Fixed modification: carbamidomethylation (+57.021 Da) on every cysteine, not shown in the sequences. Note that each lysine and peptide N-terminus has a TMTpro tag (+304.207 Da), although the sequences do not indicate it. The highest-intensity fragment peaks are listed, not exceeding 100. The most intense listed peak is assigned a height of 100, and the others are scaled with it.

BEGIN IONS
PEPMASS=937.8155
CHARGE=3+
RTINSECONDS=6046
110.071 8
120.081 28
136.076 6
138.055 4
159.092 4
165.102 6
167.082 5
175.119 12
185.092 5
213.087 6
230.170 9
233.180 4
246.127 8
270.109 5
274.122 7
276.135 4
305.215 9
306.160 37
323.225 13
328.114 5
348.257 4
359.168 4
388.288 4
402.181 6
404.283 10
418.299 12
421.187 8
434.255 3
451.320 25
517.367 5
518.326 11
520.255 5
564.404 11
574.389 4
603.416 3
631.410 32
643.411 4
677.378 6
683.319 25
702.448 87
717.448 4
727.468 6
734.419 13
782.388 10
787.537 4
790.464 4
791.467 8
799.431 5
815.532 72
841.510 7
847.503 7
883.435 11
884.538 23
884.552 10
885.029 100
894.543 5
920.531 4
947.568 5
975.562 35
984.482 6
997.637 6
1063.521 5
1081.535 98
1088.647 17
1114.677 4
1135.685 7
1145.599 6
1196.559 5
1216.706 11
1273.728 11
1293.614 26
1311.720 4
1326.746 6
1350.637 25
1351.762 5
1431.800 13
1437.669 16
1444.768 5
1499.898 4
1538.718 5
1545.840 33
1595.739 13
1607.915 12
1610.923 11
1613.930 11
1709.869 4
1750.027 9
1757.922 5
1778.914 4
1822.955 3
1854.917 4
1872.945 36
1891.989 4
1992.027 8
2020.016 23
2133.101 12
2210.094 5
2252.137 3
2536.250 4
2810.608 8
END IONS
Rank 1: VNLAICLQGTSGPDPTTVYVDMR
ID confidence: very strong
Chemical formula: C115[13C]7H200N30[15N]2O39S2
Theoretical neutral mass: 2810.4267 Da
Error: -0.7 ppm
Matched intensity: 52%
Bonds covered: 22 of 22
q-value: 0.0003
Protein match: Disco-interacting protein 2 homolog C (Dip2c, D3ZZB0)
Stretches of unproven order: none
Labelled peaks: {"136.076": "immonium Y", "175.119": "y1", "185.092": "internal PD-CO", "213.087": "internal PD", "246.127": "internal IC-CO", "270.109": "internal GPD", "274.122": "internal IC", "305.215": "intact tag", "306.160": "y2", "402.181": "internal CLQ", "404.283": "b1", "421.187": "y3", "518.326": "b2", "520.255": "y4", "603.416": "a3", "631.410": "b3", "683.319": "y5", "702.448": "b4", "782.388": "y6", "787.537": "a5", "815.532": "b5", "883.435": "y7", "947.568": "a6", "975.562": "b6", "984.482": "y8", "1063.521": "y9-H2O", "1081.535": "y9", "1088.647": "b7", "1196.559": "y10", "1216.706": "b8", "1273.728": "b9", "1293.614": "y11", "1350.637": "y12", "1437.669": "y13", "1444.768": "b11-NH3", "1538.718": "y14", "1595.739": "y15"}

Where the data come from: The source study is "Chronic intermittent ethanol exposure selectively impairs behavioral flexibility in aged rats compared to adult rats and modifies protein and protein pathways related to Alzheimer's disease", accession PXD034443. Sample: Rattus norvegicus. The sample: material: hippocampus; time: young adult (8 weeks old at start); tmt mix: ethanol gavage and water gavage rats; fraction: 8. The sample was digested using trypsin. What were the spectra measured on? Q Exactive HF.